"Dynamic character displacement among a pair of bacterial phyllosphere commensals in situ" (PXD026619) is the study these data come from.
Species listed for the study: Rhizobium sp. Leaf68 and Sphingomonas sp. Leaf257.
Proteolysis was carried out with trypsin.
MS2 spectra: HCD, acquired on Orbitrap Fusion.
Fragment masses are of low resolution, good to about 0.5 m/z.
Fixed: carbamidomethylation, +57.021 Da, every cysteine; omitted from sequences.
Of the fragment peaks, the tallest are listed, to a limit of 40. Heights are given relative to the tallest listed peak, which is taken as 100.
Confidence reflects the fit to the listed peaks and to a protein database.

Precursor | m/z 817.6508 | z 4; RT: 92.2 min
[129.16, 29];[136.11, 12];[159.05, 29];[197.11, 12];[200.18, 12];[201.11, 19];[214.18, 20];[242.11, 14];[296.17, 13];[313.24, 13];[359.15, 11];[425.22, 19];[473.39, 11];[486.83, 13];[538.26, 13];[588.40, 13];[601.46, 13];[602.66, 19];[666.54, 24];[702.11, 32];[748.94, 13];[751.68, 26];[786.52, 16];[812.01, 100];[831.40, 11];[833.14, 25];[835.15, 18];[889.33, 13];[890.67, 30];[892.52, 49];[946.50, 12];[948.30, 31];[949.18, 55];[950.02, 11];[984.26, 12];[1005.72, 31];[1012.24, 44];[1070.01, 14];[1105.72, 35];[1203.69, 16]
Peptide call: DSWSDKVAGLDAGADDYVAKPFQTEELIAR
Probability correct: 90%
Could also be: n/a
Bond coverage: 14 of 29; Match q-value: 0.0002; Observed mass: 3266.574 Da; Order not shown by the fragments: D1-D5, K6-A8, L10-A12, G13-A14, P21-Q23, T24-E25, E26-L27, I28-R30
Ions assigned: 136.11 (imm Y); 159.05 (imm W); 296.17 (b5²⁺); 359.15 (y3); 601.46 (y5); 602.66 (y10²⁺); 666.54 (y11²⁺); 702.11 (y12²⁺); 751.68 (y13²⁺); 831.40 (y7); 833.14 (y14²⁺); 889.33 (b8); 890.67 (y15²⁺); 946.50 (b9); 948.30 (y16²⁺); 1012.24 (y18²⁺); 1203.69 (y10)